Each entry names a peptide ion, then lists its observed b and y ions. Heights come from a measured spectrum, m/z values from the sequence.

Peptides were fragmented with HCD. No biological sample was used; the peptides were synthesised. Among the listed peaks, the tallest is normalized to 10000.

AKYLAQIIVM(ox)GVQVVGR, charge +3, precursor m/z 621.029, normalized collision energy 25
175.119: 309 y1, 200.139: 886 b2, 232.140: 2168 y2,
279.672: 497 y5 2+, 329.206: 268 y6 2+, 331.209: 2065 y3,
338.195: 258 b6 2+, 357.716: 114 y7 2+, 363.203: 271 b3,
394.737: 908 b7 2+, 430.277: 3101 y4, 431.234: 2291 y8 2+,
451.279: 1338 b8 2+, 476.287: 1019 b4, 480.768: 3259 y9 2+,
500.813: 886 b9 2+, 537.310: 808 y10 2+, 547.324: 933 b5,
558.336: 10000 y5, 574.331: 856 b10 2+, 593.852: 824 y11 2+,
602.842: 781 b11 2+, 652.376: 510 b12 2+, 657.404: 1124 y6,
657.882: 234 y12 2+, 675.382: 2157 b6, 693.400: 291 y13 2+,
714.426: 7612 y7, 716.405: 482 b13 2+, 765.939: 311 b14 2+,
788.466: 5474 b7, 815.473: 136 b15 2+, 831.474: 184 y15 2+,
861.461: 5381 y8, 901.551: 4060 b8, 960.530: 3838 y9,
1000.619: 2313 b9, 1073.614: 897 y10, 1147.654: 552 b10,
1186.698: 111 y11, 1204.676: 768 b11, 1303.744: 414 b12,
1431.803: 67 b13

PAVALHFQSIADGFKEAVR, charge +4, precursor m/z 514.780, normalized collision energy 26
169.097: 2666 b2, 175.119: 342 y1, 268.166: 598 b3,
274.187: 182 y2, 295.176: 1846 b6 2+, 301.685: 1147 y5 2+,
339.203: 761 b4, 345.224: 590 y3, 368.711: 801 b7 2+,
369.205: 291 y10 3+, 403.730: 6523 y7 2+, 432.740: 293 b8 2+,
452.287: 1039 b5, 461.243: 298 y8 2+, 474.267: 2332 y4,
476.256: 879 b9 2+, 489.925: 962 y13 3+, 496.762: 623 y9 2+,
535.611: 1409 y14 3+, 568.317: 266 b11 2+, 573.306: 1285 y15 3+,
589.346: 958 b6, 596.820: 2191 y11 2+, 596.985: 3601 y16 3+,
602.362: 1166 y5, 625.830: 1870 b12 2+, 630.007: 9229 y17 3+,
653.686: 10000 y18 3+, 654.341: 7163 b13 2+, 660.849: 1984 y12 2+,
734.383: 2681 y13 2+, 802.913: 989 y14 2+, 806.452: 277 y7,
921.479: 569 y8, 951.505: 272 b9, 992.516: 625 y9

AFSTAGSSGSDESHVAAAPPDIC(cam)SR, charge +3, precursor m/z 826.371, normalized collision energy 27
175.119: 167 y1, 219.113: 3320 b2, 306.145: 1233 b3,
374.176: 148 y6 2+, 407.193: 294 b4, 422.182: 250 y3,
422.703: 2983 y7 2+, 458.221: 206 y8 2+, 478.230: 706 b5,
535.266: 1362 y4, 622.283: 176 b7, 647.322: 276 y12 2+,
650.293: 201 y5, 661.268: 105 b14 2+, 690.838: 238 y13 2+,
709.315: 96 b8, 710.802: 119 b15 2+, 746.321: 236 b16 2+,
747.345: 1027 y6, 755.359: 392 y14 2+, 781.840: 300 b17 2+,
812.873: 237 y15 2+, 817.358: 351 b18 2+, 844.398: 10000 y7,
856.389: 369 y16 2+, 884.900: 2048 y17 2+, 915.435: 2192 y8,
928.416: 2544 y18 2+, 971.924: 2404 b21 2+, 971.932: 2404 y19 2+,
986.472: 1772 y9, 1000.442: 9238 y20 2+, 1035.961: 4219 y21 2+,
1057.510: 3560 y10, 1086.485: 1996 y22 2+, 1097.438: 98 b12,
1130.001: 3145 y23 2+, 1293.637: 228 y12, 1380.669: 159 y13,
1509.711: 81 y14, 1633.709: 255 b18